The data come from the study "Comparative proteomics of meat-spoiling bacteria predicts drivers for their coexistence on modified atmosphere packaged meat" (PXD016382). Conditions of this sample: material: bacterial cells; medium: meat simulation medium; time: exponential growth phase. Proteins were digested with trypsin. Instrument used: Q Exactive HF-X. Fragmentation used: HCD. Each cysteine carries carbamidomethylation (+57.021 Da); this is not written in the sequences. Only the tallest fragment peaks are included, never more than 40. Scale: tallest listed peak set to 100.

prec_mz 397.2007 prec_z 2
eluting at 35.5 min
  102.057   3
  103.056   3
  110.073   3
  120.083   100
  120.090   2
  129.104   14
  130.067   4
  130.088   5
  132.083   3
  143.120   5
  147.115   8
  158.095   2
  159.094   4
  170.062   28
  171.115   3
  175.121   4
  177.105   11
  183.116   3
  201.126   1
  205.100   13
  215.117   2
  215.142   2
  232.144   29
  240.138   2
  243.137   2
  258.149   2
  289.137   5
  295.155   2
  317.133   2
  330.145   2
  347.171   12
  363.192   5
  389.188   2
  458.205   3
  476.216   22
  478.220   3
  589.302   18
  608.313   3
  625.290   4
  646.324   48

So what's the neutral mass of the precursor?
792.387 Da, which is the difference m/z − 1.00728 multiplied by 2.

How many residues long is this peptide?
7 residues in total.

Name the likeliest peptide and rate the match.
FGLEDGR
Estimated probability: 99%
Close rivals: n/a

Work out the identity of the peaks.
y1 175.121, y2 232.144, y3 347.171, y4 476.216, y5 589.302, y5^2 295.155, y6 646.324, b2 205.100, y1-NH3 158.095, y2-NH3 215.117, y3-NH3 330.145, y4-H2O 458.205, a2 177.105, GL-CO internal 143.120, GL internal 171.115, LE-CO internal 215.142, LE internal 243.137, E immonium 102.057, F immonium 120.083

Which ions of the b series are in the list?
b2.